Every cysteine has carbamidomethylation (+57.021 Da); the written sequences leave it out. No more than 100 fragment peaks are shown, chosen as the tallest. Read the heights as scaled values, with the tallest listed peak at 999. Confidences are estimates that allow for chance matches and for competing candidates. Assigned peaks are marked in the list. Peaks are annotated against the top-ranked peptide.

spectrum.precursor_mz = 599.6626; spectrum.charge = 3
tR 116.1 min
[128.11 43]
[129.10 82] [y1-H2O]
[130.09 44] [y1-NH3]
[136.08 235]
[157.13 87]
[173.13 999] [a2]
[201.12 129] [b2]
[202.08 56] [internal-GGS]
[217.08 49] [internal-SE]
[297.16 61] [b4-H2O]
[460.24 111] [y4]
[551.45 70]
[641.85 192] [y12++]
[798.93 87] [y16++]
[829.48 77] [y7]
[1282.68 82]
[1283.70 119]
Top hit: TVGGSLPGLDAIQKPSEK (0.60)

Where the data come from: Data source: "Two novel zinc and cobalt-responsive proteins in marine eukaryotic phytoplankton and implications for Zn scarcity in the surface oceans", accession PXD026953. Experimental condition: organism: Thalassiosira pseudonana; strain: CCMP1335; material: whole cells; treatment: zinc added (no cobalt); time: log phase; medium: EDTA-buffered trace metal seawater medium. Enzymatic digestion was performed using trypsin. The mass spectrometer was Q Exactive.